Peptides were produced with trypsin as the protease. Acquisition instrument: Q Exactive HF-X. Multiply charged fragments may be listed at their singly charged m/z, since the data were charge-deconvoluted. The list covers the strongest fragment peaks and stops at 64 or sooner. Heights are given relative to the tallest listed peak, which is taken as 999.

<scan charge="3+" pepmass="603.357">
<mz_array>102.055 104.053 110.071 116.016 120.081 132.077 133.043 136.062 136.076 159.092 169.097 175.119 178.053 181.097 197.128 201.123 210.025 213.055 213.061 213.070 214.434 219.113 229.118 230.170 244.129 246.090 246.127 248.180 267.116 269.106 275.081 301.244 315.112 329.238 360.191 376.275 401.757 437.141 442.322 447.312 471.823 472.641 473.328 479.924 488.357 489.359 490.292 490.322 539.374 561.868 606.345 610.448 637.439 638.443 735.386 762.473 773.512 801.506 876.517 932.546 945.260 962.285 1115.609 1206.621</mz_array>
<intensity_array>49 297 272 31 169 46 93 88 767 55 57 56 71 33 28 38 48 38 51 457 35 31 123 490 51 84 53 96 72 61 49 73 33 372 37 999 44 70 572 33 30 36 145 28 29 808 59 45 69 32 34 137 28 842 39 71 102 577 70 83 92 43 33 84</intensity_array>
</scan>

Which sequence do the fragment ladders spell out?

The 3+ precursor at m/z 603.357 corresponds to a neutral mass of 1807.049 Da.

y series (read from the C-terminus; start 19.018, water plus a proton):
y1 376.275: +357.257 = K(+229.16)
y2 489.359: +113.084 = L/I
y4 762.473: +273.114 = a gap consistent with C(+57.02) + L/I, or S + W
y5 876.517: +114.044 = N
How far from the last y ion to MH+? 931.54 = a gap, not read here

In the b series, reading runs from the N-terminus and begins at a proton (1.007):
b1 329.238: +328.231 = V with the terminal +229.16
b2 442.322: +113.084 = L/I
b3 539.374: +97.052 = P
b4 638.443: +99.069 = V
b5 801.506: +163.063 = Y
b6 932.546: +131.040 = M
b8 1206.621: +274.075 = a gap consistent with C(+57.02) + N
MH+ - H2O - last b ion: 583.42 = a gap, not read here

Given the precursor mass, the b ion at 1206.621 and the y ion at 762.473 break bonds that are 160.03 apart: C(+57.02)
Given the precursor mass, the b ion at 1206.621 and the y ion at 489.359 break bonds that are 113.08 apart: L/I

Matched to (tmt)-VLPVYMNC(cam)LLK(tmt), 1807.051 Da calc. The masses do not tell L from I, so that choice is not read from the ladders.

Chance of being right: 99%
Explained peaks:
M immonium 104.05
C(cam) immonium 133.04
Y immonium 136.08
internal PV 197.13
intact tag 230.17
internal MN 246.09
internal NC(cam) 275.08
a(1) 301.24
b(1) 329.24
internal PVY 360.19
y(1) 376.28
b(2) 442.32
y(2) 489.36
b(3) 539.37
a(4) 610.45
b(4) 638.44
y(4) 762.47
a(5) 773.51
b(5) 801.51
y(5) 876.52
b(6) 932.55
b(8) 1206.62